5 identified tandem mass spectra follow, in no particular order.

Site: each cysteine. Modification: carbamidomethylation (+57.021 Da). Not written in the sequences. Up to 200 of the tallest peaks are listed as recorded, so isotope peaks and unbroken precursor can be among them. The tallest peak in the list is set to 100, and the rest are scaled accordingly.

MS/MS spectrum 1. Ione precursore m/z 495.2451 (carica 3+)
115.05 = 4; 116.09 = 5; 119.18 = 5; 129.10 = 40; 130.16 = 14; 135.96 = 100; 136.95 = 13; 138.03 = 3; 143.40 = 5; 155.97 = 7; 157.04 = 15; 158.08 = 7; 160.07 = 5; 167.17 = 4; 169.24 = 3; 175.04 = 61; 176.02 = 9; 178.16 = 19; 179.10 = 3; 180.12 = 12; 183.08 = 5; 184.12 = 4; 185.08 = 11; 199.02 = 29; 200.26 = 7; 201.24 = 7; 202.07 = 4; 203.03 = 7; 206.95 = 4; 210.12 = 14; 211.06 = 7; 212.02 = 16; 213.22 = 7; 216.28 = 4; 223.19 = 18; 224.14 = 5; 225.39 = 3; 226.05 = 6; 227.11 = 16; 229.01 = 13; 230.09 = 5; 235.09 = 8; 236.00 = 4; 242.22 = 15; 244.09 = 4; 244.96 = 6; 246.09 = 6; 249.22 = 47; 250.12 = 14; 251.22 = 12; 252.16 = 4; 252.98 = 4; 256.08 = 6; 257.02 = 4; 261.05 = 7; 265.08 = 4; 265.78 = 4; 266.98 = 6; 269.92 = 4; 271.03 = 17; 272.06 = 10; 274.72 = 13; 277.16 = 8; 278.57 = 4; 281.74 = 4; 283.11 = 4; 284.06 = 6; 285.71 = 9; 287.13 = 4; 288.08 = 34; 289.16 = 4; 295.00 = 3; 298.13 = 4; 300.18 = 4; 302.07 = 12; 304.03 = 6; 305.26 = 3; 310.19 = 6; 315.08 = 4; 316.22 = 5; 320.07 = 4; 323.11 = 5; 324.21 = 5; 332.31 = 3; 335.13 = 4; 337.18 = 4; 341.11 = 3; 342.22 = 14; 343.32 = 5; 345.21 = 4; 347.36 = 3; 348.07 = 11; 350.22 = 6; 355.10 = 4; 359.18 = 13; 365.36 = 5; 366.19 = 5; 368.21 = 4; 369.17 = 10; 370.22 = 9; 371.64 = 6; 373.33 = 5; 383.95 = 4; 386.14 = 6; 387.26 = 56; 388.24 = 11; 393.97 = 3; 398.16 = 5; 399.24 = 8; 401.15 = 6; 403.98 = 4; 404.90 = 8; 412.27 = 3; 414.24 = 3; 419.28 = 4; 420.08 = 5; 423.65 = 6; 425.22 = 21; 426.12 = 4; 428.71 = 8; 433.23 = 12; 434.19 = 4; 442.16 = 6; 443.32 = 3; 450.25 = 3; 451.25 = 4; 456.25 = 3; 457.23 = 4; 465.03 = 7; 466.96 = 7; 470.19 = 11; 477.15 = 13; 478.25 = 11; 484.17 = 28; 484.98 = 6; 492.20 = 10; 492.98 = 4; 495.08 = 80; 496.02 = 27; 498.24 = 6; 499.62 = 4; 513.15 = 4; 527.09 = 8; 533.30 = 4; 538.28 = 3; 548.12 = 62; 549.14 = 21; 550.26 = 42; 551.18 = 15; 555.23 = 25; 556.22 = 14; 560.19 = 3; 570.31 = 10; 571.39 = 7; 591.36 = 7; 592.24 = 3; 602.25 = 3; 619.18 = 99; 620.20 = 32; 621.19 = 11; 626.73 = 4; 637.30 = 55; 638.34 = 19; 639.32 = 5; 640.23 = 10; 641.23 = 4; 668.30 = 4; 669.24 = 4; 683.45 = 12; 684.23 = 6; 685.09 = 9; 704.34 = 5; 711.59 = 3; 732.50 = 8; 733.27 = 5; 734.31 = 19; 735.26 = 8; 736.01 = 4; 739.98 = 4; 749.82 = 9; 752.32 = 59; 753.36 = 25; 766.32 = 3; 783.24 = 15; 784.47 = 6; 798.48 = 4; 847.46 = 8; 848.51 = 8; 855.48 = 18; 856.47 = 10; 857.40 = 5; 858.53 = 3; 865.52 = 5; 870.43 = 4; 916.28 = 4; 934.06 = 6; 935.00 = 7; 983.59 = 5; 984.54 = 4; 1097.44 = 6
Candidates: {"RM(ox)EDALDSYVIR": "confident"}
Elemental formula: C62H102N18O22S | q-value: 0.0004 | Protein match: Propionyl-CoA carboxylase alpha chain, mitochondrial (Pcca, P14882)
Assignments: 129.10 is a1, 135.96 is imm(Y), 157.04 is y1-H2O, 175.04 is y1, 274.72 is b4²⁺, 288.08 is y2, 304.03 is b2, 369.17 is y3-H2O, 387.26 is y3, 388.24 is y3 13C, 433.23 is y7²⁺ or b3, 548.12 is b4, 550.26 is y4, 551.18 is y4 13C, 619.18 is b5, 620.20 is b5 13C, 637.30 is y5, 638.34 is y5 13C, 752.32 is y6, 753.36 is y6 13C, 1097.44 is b9

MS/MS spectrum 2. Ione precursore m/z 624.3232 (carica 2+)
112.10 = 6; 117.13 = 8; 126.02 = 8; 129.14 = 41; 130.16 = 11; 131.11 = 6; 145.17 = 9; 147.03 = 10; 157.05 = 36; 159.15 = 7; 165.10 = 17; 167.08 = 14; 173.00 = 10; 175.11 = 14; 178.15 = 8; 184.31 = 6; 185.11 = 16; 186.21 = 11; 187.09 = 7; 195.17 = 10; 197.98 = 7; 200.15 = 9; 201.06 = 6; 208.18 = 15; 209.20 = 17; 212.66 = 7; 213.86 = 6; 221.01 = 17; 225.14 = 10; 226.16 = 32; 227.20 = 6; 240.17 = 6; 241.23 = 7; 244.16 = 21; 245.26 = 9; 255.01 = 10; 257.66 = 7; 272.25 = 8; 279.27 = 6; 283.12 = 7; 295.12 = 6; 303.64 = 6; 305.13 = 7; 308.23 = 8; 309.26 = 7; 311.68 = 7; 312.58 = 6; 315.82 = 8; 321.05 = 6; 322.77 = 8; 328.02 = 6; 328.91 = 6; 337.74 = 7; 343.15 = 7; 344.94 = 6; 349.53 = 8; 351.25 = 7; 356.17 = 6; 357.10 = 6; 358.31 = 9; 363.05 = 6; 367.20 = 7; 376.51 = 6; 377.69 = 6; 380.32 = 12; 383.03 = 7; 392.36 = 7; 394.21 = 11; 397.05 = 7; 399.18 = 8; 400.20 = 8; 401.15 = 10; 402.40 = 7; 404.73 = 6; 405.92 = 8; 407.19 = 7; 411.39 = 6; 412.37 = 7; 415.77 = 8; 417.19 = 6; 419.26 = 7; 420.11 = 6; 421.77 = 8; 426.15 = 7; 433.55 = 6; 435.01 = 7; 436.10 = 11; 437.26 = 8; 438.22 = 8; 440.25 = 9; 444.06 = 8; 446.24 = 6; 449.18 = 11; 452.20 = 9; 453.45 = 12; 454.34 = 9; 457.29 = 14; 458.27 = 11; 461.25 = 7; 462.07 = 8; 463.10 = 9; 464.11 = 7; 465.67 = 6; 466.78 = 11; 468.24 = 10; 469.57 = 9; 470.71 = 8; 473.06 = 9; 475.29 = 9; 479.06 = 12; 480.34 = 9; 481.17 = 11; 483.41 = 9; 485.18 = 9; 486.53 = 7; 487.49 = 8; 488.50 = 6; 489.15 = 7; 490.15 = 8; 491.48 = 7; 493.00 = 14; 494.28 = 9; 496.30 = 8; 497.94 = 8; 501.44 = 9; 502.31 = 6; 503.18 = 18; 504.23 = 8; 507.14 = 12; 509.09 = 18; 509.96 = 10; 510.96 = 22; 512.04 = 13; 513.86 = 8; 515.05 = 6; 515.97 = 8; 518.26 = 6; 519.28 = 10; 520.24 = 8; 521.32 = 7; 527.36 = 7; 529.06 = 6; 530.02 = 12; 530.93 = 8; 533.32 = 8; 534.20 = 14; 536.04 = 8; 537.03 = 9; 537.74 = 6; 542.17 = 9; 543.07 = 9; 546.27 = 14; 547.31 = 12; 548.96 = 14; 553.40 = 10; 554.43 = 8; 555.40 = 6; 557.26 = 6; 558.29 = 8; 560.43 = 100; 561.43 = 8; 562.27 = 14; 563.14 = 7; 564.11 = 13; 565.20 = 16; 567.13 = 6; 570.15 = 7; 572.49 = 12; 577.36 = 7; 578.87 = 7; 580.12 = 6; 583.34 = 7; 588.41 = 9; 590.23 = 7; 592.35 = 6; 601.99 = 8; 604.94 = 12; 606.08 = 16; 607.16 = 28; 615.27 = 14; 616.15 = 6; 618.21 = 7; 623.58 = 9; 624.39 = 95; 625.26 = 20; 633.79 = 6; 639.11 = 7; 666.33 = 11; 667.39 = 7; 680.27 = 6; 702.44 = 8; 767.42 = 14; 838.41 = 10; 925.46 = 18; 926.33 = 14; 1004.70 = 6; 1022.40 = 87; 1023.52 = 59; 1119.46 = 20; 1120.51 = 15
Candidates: {"KPPSATYGSSPR": "confident"}
Elemental formula: C54H86N16O18 | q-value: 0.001 | Protein match: Brain-enriched guanylate kinase-associated protein (Begain, O88881)
Assignments: 157.05 is y1-H2O, 175.11 is y1, 208.18 is b2-H2O, 209.20 is b2-NH3, 226.16 is b2, 272.25 is y2, 295.12 is a3, 305.13 is b3-H2O, 446.24 is y4, 463.10 is b5-H2O or y9²⁺, 481.17 is b5, 503.18 is y5, 560.43 is y11²⁺, 615.27 is precursor-H2O²⁺, 666.33 is y6, 767.42 is y7, 838.41 is y8, 925.46 is y9, 1022.40 is y10, 1023.52 is y10 13C, 1119.46 is y11, 1120.51 is y11 13C

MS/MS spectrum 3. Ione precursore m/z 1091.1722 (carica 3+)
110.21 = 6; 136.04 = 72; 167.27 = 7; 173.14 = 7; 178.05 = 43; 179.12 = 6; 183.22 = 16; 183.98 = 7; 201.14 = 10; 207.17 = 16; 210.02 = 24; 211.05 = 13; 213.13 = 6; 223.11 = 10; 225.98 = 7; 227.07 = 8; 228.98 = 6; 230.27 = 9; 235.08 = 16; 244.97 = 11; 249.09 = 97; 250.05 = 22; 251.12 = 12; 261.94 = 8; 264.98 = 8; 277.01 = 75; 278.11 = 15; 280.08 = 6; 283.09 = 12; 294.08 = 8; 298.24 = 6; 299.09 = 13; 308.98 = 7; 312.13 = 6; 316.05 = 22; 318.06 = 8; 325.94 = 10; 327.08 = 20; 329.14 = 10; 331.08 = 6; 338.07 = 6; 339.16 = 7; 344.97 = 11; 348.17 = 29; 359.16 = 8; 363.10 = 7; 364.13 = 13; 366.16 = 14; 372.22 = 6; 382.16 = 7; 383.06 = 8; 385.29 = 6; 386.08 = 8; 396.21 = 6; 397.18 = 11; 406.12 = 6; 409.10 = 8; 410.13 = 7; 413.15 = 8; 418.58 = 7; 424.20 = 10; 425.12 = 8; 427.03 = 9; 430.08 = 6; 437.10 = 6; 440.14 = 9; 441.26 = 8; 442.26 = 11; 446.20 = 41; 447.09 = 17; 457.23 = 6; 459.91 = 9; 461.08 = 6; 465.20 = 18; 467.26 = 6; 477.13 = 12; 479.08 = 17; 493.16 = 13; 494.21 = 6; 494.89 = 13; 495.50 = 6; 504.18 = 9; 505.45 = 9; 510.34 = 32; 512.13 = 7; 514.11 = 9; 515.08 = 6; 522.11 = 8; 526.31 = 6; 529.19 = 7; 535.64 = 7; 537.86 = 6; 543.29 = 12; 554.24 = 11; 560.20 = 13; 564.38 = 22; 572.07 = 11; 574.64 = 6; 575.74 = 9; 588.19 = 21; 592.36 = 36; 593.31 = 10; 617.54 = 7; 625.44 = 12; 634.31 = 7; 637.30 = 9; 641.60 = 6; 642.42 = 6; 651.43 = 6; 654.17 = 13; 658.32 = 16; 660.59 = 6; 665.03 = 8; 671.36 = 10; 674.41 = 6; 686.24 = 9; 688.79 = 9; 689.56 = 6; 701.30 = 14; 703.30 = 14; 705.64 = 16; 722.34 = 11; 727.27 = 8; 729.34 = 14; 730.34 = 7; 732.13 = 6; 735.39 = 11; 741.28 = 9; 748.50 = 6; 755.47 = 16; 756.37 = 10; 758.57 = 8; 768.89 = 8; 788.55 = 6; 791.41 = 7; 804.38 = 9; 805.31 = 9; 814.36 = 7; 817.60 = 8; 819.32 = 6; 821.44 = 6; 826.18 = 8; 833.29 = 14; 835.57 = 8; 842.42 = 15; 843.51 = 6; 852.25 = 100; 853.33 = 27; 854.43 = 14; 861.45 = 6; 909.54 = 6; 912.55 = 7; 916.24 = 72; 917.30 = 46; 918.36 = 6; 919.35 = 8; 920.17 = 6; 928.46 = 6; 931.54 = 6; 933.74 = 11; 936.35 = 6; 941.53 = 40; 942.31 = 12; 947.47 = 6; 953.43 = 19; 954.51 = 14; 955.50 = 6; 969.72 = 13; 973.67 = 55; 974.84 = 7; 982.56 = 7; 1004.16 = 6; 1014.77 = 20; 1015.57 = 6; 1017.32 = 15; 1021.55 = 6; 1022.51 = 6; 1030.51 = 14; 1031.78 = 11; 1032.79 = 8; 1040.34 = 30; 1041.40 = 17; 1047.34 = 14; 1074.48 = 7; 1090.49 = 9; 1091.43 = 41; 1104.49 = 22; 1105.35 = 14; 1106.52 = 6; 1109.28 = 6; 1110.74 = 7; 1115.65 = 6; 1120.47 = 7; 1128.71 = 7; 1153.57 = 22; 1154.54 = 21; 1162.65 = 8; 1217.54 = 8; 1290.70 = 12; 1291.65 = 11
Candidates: {"IYAEDPDNNFM(ox)PGAGPLVHLSTPPPDM(ox)STR": "fairly confident"}
Elemental formula: C142H215N37O48S2 | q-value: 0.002 | Protein match: Methylcrotonoyl-CoA carboxylase subunit alpha, mitochondrial (Mccc1, Q5I0C3)
Assignments: 136.04 is imm(Y), 249.09 is a2, 277.01 is b2, 348.17 is b3, 363.10 is y3, 477.13 is b4, 510.34 is y4, 592.36 is b5, 593.31 is b5 13C, 625.44 is y5, 722.34 is y6, 804.38 is b7, 819.32 is y7, 916.24 is y8, 917.30 is y8 13C, 973.67 is y19²⁺, 1017.32 is y9, 1047.34 is y20²⁺, 1104.49 is y10, 1105.35 is y10 13C, 1217.54 is y11

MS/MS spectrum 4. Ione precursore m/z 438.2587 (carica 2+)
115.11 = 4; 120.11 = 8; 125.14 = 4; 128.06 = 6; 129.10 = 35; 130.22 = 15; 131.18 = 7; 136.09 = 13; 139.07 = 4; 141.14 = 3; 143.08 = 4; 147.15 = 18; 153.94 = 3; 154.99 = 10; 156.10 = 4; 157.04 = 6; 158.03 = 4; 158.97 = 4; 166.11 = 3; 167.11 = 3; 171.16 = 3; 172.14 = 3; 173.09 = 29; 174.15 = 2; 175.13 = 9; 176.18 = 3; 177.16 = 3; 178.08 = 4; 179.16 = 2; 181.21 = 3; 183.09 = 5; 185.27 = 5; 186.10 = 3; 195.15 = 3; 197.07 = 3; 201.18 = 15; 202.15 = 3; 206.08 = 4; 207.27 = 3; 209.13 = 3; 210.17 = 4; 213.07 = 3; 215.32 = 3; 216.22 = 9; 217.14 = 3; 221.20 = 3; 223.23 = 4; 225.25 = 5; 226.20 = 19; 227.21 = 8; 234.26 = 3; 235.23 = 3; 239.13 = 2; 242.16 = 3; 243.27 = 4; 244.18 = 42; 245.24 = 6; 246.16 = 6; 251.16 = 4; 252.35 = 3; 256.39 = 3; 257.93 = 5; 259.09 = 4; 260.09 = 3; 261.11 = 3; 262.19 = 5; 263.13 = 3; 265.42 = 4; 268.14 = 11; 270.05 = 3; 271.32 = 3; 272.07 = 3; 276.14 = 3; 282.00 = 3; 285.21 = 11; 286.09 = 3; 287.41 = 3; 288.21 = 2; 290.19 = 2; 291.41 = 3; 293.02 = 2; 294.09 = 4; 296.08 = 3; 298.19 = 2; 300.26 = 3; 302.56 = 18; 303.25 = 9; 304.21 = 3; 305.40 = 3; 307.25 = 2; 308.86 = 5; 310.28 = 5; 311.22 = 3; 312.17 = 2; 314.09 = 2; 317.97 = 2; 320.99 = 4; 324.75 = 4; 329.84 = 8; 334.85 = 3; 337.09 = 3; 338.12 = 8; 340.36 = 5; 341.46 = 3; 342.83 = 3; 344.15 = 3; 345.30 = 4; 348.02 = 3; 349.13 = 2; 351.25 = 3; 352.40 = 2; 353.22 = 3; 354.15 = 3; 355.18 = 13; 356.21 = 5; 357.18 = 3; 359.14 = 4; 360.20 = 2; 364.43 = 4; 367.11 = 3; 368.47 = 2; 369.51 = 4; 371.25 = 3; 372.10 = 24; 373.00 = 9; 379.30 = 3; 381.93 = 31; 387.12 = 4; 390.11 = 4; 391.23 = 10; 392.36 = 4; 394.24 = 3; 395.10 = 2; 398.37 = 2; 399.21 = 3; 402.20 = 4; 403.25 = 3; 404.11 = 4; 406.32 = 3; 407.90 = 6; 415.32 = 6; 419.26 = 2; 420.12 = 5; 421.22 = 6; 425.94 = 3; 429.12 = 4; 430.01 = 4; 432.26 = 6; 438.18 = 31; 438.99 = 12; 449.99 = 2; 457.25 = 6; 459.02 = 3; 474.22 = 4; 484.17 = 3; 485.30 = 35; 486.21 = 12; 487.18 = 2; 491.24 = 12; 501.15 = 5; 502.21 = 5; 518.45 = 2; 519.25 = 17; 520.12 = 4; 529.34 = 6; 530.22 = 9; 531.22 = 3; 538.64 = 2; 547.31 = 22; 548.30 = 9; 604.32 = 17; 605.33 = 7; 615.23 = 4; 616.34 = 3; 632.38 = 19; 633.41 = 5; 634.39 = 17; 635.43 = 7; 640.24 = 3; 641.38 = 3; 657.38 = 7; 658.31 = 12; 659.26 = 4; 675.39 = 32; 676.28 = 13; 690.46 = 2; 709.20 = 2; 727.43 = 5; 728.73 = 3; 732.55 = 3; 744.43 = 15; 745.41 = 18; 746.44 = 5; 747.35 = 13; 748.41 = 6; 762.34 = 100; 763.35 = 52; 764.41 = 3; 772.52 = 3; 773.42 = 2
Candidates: {"LSQRFPK": "fairly confident"}
Elemental formula: C40H66N12O10 | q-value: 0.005 | Protein match: Albumin (ALB, P02768)
Assignments: 120.11 is imm(F), 129.10 is y1-H2O, 147.15 is y1, 173.09 is a2, 183.09 is b2-H2O, 201.18 is b2, 226.20 is y2-H2O, 244.18 is y2, 381.93 is y6²⁺, 391.23 is y3, 485.30 is b4, 486.21 is b4 13C, 547.31 is y4, 548.30 is y4 13C, 604.32 is a5, 632.38 is b5, 633.41 is b5 13C, 675.39 is y5, 676.28 is y5 13C, 744.43 is y6-H2O, 745.41 is y6-NH3, 746.44 is y6-NH3 13C, 762.34 is y6, 763.35 is y6 13C

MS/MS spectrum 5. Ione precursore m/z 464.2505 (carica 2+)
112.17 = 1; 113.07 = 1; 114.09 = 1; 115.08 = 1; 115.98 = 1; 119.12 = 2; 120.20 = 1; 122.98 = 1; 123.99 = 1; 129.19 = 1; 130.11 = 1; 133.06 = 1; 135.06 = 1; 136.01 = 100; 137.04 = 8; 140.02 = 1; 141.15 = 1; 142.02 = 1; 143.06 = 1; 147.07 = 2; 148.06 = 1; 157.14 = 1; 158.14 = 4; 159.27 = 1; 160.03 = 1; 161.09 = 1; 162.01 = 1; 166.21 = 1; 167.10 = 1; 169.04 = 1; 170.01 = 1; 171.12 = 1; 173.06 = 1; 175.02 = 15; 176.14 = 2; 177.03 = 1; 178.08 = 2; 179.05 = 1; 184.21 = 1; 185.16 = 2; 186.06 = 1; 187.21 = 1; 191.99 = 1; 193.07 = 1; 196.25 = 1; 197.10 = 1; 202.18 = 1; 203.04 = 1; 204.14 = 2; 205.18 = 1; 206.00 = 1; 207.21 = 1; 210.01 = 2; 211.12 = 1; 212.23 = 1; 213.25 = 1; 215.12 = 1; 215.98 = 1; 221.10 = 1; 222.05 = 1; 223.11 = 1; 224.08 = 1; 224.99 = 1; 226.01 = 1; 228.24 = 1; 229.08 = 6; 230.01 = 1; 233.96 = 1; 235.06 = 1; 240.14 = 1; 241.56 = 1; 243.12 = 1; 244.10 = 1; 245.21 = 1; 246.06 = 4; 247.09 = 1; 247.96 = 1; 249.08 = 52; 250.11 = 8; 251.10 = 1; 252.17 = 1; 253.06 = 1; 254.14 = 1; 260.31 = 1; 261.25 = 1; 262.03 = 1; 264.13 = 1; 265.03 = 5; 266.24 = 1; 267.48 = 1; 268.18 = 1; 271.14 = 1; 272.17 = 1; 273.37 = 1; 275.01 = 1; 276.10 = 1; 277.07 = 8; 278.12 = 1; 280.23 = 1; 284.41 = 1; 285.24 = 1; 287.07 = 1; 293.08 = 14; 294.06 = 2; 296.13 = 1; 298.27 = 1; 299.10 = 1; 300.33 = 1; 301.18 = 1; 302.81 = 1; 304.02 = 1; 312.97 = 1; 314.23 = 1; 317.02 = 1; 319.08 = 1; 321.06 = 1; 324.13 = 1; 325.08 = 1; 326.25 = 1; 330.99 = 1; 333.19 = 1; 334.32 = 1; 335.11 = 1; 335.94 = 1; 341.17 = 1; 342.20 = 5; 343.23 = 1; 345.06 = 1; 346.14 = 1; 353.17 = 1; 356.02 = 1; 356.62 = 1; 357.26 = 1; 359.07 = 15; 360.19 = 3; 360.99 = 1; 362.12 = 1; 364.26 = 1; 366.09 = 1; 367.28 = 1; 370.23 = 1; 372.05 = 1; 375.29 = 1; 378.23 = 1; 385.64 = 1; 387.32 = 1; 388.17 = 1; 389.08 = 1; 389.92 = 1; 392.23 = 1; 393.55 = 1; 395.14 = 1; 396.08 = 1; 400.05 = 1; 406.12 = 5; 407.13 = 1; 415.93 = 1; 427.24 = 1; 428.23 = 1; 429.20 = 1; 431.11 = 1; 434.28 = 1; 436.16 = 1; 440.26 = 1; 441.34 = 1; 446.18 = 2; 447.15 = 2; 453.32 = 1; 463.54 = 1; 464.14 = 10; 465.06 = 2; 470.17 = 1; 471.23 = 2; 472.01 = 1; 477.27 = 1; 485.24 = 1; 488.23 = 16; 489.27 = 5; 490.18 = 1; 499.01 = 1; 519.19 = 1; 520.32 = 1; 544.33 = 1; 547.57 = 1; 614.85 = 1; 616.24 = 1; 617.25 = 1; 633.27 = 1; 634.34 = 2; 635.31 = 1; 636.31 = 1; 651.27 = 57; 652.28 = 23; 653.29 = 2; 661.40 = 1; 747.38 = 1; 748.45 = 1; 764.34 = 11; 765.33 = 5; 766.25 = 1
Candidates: {"YLYEIAR": "fairly confident"}
Elemental formula: C44H66N10O12 | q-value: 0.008
Assignments: 158.14 is y1-NH3, 175.02 is y1, 229.08 is y2-NH3, 246.06 is y2, 249.08 is a2, 277.07 is b2, 342.20 is y3-NH3, 359.07 is y3, 360.19 is y3 13C, 488.23 is y4, 489.27 is y4 13C, 634.34 is y5-NH3, 635.31 is y5-NH3 13C, 651.27 is y5, 652.28 is y5 13C, 764.34 is y6, 765.33 is y6 13C

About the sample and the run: Organism(s): Rattus norvegicus. Streptavidin pull-down of biotinylated baits from rat brain RIPA lysate; SDS-PAGE, in-gel trypsin digestion; nanoLC C18 (50 cm) 105 min gradient; Orbitrap Fusion Lumos, positive DDA, HCD, ion trap MS/MS. Sample details: strain: Sprague-Dawley; material: brain lysate pull-down; extract: streptavidin pull-down, in-gel tryptic digest. Proteolysis: trypsin. Which instrument and fragmentation? Orbitrap Fusion Lumos and HCD. Fragment masses are of low resolution, good to about 0.5 m/z.